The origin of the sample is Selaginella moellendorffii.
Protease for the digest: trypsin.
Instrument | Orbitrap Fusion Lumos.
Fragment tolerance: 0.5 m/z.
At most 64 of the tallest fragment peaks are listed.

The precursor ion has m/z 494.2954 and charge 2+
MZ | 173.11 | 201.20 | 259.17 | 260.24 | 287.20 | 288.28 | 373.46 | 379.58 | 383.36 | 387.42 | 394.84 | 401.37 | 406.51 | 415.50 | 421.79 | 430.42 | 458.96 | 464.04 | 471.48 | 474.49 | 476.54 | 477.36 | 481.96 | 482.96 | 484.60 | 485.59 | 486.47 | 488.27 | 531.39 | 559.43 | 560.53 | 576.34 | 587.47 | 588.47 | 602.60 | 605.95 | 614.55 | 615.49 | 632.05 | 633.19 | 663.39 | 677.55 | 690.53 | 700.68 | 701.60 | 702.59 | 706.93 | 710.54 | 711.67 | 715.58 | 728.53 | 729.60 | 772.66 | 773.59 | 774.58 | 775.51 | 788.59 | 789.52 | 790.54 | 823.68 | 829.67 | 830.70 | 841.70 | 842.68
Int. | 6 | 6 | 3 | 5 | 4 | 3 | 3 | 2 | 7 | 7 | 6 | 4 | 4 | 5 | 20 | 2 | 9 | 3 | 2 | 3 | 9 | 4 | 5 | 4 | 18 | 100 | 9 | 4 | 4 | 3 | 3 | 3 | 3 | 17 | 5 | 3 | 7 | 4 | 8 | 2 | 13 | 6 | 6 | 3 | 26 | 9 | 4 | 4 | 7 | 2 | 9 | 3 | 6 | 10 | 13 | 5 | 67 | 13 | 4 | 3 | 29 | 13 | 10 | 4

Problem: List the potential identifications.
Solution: ASGASQLIIK
Estimated probability: 0.99

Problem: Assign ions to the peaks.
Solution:
y2 +IK	260.24
y3 +I	373.46
y4 +L	486.47
y5 +Q	614.55
y6 +S	701.60
y7 +A	772.66
y8 +G	829.67
y9^2 +S	458.96
b4	287.20
b8	728.53
b9 +I	841.70
b8-18	710.54
b9-18	823.68
a4	259.17
a7	587.47
precursor-18^2	485.59
y6 13C	702.59
b8 13C	729.60
y8 13C	830.70
b9 13C	842.68

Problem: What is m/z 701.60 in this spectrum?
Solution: The peak at m/z 701.60 comes from y6, that is, the last 6 residues (SQLIIK), charge 1+.

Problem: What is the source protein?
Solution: argininosuccinate synthase (SELMODRAFT_405683, D8QZD4), residues 272 to 281; it is shared, with other genes numbering 2.

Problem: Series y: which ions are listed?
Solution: y2, y3, y4, y5, y6, y7, y8 and y9.

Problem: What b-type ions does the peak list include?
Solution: b4, b8 and b9.